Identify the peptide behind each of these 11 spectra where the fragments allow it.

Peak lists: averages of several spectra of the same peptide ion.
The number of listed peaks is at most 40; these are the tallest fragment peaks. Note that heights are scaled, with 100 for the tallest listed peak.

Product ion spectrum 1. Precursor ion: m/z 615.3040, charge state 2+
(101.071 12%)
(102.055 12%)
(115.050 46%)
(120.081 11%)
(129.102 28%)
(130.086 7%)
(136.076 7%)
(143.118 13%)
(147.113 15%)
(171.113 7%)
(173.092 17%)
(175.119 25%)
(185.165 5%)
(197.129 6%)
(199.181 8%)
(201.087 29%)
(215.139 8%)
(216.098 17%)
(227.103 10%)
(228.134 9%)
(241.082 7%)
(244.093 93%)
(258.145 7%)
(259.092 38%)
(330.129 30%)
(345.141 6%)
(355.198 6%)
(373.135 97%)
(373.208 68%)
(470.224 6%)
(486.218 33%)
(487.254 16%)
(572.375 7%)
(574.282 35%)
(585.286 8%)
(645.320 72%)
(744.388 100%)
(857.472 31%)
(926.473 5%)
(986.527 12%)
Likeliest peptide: [+43.0058]-AEEIVASNPEK (0.99)
Fragment annotation: 147.113 [y1] | 373.208 [y3] | 487.254 [y4] | 574.282 [y5] | 645.320 [y6] | 744.388 [y7] | 857.472 [y8] | 115.050 [b1] | 244.093 [b2] | 373.135 [b3] | 486.218 [b4] | 585.286 [b5] | 129.102 [y1-H2O] | 130.086 [y1-NH3] | 258.145 [y2-H2O] | 355.198 [y3-H2O] | 470.224 [y4-NH3] | 216.098 [a2] | 345.141 [a3] | 143.118 [internal VA-CO] | 171.113 [internal VA] | 227.103 [internal PE] | 241.082 [internal EE-H2O] | 259.092 [internal EE] | 102.055 [Imm-E]

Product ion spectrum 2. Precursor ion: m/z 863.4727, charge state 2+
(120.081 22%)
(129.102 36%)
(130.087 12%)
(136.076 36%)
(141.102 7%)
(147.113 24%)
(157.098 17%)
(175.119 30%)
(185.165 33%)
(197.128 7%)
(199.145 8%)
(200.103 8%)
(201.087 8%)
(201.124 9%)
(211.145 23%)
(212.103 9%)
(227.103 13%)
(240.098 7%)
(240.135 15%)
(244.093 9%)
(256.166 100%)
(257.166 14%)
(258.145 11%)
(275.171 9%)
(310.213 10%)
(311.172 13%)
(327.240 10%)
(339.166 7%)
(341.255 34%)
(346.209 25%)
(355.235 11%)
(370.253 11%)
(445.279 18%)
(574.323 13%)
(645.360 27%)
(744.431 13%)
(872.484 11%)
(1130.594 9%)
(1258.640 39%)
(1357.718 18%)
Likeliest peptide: VGVIVGAEQ[+0.9840]QVAEVAQK (0.90); alternatively VGVIVGAEQQ[+0.9840]VAEVAQK (0.10)
Fragment annotation under the best match: 147.113 [y1] | 275.171 [y2] | 346.209 [y3] | 445.279 [y4] | 574.323 [y5] | 645.360 [y6] | 744.431 [y7] | 872.484 [y8] | 1130.594 [y10] | 1258.640 [y12] | 1357.718 [y13] | 157.098 [b2] | 256.166 [b3] | 130.087 [y1-NH3] | 257.166 [y2-H2O] | 258.145 [y2-NH3] | 129.102 [a2] | 200.103 [internal AQ] | 201.087 [internal AE]

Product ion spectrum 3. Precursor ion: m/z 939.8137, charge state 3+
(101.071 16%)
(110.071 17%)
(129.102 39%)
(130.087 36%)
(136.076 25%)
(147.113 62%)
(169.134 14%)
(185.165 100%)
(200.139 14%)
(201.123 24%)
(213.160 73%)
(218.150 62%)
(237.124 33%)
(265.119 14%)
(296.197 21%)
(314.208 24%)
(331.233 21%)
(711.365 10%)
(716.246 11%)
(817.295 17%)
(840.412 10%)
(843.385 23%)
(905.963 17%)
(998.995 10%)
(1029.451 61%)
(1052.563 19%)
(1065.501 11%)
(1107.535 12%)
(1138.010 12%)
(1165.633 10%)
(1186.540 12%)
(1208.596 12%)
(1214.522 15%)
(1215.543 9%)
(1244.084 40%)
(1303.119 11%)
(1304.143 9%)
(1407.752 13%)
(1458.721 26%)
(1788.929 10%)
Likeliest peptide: LVTY[+44.9851]QTDANGQPVNQILVEAATDIAK (0.60)
Fragment annotation: 147.113 [y1] | 218.150 [y2] | 331.233 [y3] | 213.160 [b2] | 314.208 [b3] | 129.102 [y1-H2O] | 130.087 [y1-NH3] | 200.139 [y2-H2O] | 201.123 [y2-NH3] | 296.197 [b3-H2O] | 185.165 [a2] | 101.071 [Imm-Q] | 136.076 [Imm-Y]

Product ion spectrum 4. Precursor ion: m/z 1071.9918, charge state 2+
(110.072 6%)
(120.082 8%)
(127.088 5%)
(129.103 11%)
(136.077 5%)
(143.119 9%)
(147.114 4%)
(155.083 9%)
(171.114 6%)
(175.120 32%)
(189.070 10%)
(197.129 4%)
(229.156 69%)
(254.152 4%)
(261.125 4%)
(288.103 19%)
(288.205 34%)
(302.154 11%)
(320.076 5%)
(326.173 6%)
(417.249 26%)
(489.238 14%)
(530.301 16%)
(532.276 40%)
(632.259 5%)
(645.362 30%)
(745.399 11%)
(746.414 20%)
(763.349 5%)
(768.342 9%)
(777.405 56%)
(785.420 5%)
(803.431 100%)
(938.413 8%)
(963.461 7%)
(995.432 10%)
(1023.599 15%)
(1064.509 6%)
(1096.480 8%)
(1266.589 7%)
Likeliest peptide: MGGLRSC[+57.0215]M[+15.9949]GLTGCGTIDELR (0.80); alternatively M[+15.9949]GGLRSC[+57.0215]MGLTGCGTIDELR (0.20)
Fragment annotation under the best match: 175.120 [y1] | 288.205 [y2] | 417.249 [y3] | 532.276 [y4] | 645.362 [y5] | 746.414 [y6] | 803.431 [y7] | 963.461 [y9] | 1064.509 [y10] | 189.070 [b2] | 785.420 [y7-H2O] | 143.119 [internal GL-CO] | 171.114 [internal GL]

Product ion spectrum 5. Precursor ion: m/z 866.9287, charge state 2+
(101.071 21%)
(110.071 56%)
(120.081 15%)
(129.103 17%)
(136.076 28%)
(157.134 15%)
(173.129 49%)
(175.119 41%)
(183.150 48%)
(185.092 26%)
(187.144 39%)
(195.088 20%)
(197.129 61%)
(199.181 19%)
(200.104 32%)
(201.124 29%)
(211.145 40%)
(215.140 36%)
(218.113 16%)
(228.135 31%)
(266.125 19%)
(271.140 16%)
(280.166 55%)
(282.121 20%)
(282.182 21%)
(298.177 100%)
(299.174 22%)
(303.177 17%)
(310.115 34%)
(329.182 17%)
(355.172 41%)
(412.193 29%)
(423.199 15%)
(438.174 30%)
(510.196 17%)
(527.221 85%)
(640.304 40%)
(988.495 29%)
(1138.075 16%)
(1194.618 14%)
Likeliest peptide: PPSEAPEETLLHEQR (0.60)
Fragment annotation: 175.119 [y1] | 303.177 [y2] | 101.071 [Imm-Q] | 110.071 [Imm-H]

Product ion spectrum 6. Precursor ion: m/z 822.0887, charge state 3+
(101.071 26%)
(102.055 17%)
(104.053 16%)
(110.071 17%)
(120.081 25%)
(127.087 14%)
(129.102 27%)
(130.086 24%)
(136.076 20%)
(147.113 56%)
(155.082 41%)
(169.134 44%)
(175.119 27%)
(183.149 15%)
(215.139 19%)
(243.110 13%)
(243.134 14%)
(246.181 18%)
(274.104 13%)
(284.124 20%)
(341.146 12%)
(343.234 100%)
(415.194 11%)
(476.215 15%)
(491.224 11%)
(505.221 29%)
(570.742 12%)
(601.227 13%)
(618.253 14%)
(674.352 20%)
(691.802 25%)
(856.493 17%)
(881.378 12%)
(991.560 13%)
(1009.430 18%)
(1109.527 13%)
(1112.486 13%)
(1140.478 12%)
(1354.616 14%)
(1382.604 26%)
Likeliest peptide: PGEGYNIQQMLEILTAQNVPVK with a sodium ion in place of a proton (+21.982 Da); the site is not settled (0.90)
Fragment annotation: 147.113 [y1] | 246.181 [y2] | 343.234 [y3] | 856.493 [y8] | 155.082 [b2] | 284.124 [b3] | 341.146 [b4] | 618.253 [b6] | 1382.604 [b12] | 129.102 [y1-H2O] | 130.086 [y1-NH3] | 601.227 [b6-NH3] | 127.087 [a2] | 1354.616 [a12] | 215.139 [internal LT] | 243.110 [internal QN] | 415.194 [internal TAQN] | 101.071 [Imm-Q] | 102.055 [Imm-E] | 104.053 [Imm-M] | 136.076 [Imm-Y]

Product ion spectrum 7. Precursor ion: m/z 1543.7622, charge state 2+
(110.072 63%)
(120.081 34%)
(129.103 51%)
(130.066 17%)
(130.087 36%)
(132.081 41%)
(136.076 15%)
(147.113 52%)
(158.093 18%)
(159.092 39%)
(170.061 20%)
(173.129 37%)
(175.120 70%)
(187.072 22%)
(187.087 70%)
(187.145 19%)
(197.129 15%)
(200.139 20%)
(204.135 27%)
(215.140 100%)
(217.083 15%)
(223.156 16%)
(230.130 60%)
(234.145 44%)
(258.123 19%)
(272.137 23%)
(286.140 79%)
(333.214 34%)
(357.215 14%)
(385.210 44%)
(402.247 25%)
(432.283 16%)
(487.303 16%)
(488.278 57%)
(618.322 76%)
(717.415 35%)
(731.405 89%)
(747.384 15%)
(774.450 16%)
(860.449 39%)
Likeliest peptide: VQQLQM[+15.9949]SADQHGDSLKTTKNEISELNR (0.60)
Fragment annotation: 175.120 [y1] | 402.247 [y3] | 618.322 [y5] | 731.405 [y6] | 860.449 [y7] | 158.093 [y1-NH3] | 272.137 [y2-NH3] | 200.139 [a2] | 110.072 [Imm-H]

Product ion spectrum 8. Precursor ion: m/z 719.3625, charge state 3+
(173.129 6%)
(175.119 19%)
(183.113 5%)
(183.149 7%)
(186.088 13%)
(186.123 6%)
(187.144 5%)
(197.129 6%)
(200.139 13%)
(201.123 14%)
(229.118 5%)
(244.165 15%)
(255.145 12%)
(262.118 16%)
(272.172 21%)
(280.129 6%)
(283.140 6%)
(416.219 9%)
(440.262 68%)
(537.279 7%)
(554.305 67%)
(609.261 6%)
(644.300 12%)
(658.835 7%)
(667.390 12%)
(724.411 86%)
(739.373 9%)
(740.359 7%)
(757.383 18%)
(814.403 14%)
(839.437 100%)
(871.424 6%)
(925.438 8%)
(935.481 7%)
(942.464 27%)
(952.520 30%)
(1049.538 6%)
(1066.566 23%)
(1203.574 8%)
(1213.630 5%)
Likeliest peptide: AADNK[+58.0055]SLGQFNLDGINPAPR (0.99)
Fragment annotation: 175.119 [y1] | 272.172 [y2] | 440.262 [y4] | 554.305 [y5] | 667.390 [y6] | 724.411 [y7] | 839.437 [y8] | 952.520 [y9] | 1066.566 [y10] | 1213.630 [y11] | 255.145 [y2-NH3] | 537.279 [y5-NH3] | 1049.538 [y10-NH3] | 740.359 [b7-H2O] | 925.438 [b9-H2O] | 173.129 [internal SL-CO] | 183.113 [internal SL-H2O] | 186.088 [internal GQ] | 201.123 [internal SL] | 229.118 [internal LD] | 262.118 [internal FN] | 283.140 [internal NPA]

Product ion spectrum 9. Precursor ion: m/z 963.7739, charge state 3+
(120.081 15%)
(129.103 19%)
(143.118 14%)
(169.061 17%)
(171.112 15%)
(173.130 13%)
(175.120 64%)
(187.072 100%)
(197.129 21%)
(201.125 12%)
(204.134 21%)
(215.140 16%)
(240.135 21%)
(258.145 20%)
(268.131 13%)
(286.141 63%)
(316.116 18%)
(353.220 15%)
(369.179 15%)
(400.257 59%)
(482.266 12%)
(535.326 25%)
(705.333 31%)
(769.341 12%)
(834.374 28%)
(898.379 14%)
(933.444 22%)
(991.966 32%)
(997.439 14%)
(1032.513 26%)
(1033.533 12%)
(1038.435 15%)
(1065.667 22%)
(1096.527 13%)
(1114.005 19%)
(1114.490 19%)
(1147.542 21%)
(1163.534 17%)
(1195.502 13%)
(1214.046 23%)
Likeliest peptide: EGVITVEEGSGLENELDVVEGM[+15.9949]QFDR with a sodium ion in place of a proton (+21.982 Da); the site is not settled (0.90)
Fragment annotation: 175.120 [y1] | 769.341 [y6] | 898.379 [y7] | 997.439 [y8] | 1096.527 [y9] | 1195.502 [y21²⁺] | 187.072 [b2] | 286.141 [b3] | 705.333 [y6-CH4SO] | 834.374 [y7-CH4SO] | 933.444 [y8-CH4SO] | 1032.513 [y9-CH4SO] | 1147.542 [y10-CH4SO] | 1163.534 [y21-CH4SO²⁺] | 169.061 [b2-H2O] | 268.131 [b3-H2O] | 482.266 [b5-H2O] | 258.145 [a3] | 316.116 [internal EEG] | 120.081 [Imm-F] | 1033.533 [y9-CH4SO isotope]

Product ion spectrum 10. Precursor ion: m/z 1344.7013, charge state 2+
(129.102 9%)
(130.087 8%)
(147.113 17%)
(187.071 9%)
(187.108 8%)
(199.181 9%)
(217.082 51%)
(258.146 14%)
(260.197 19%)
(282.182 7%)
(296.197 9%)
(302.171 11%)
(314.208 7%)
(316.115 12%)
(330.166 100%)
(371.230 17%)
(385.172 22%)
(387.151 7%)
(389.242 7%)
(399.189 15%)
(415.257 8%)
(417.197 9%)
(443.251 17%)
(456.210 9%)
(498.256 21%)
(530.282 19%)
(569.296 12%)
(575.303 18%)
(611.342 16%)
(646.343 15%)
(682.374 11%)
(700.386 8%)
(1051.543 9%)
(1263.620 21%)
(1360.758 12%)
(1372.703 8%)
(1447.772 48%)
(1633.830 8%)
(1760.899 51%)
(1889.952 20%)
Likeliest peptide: TDLISVAVEPTDSPVIAQALAGEEIK + a sodium ion in place of a proton (+21.982 Da) (site open) (0.99)
Fragment annotation: 147.113 [y1] | 260.197 [y2] | 389.242 [y3] | 1051.543 [y10] | 1360.758 [y13] | 1447.772 [y14] | 1760.899 [y17] | 1889.952 [y18] | 217.082 [b2] | 330.166 [b3] | 443.251 [b4] | 530.282 [b5] | 700.386 [b7] | 129.102 [y1-H2O] | 130.087 [y1-NH3] | 371.230 [y3-H2O] | 611.342 [b6-H2O] | 682.374 [b7-H2O] | 302.171 [a3] | 415.257 [a4] | 187.108 [internal SV] | 258.146 [internal SVA] | 296.197 [internal LIS-H2O] | 314.208 [internal LIS] | 399.189 [internal DSPV]

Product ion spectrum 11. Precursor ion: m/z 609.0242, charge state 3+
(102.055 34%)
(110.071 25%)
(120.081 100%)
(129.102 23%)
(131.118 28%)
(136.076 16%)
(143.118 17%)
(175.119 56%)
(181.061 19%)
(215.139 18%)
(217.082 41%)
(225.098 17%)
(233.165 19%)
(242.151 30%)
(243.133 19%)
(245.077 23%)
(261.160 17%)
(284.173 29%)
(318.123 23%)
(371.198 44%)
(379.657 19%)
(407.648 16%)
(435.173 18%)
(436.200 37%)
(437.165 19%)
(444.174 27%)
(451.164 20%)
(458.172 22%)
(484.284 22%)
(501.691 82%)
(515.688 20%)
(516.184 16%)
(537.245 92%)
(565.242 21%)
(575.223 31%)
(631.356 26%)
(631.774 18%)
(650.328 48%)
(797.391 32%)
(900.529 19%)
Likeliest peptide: LQELLATGVGIVFISHK (0.90)
Fragment annotation: 284.173 [y2] | 631.356 [y5] | 900.529 [y8] | 242.151 [b2] | 371.198 [b3] | 484.284 [b4] | 129.102 [y1-H2O] | 102.055 [Imm-E] | 110.071 [Imm-H] | 120.081 [Imm-F]

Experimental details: This one is from Escherichia coli. Which fragmentation method? HCD.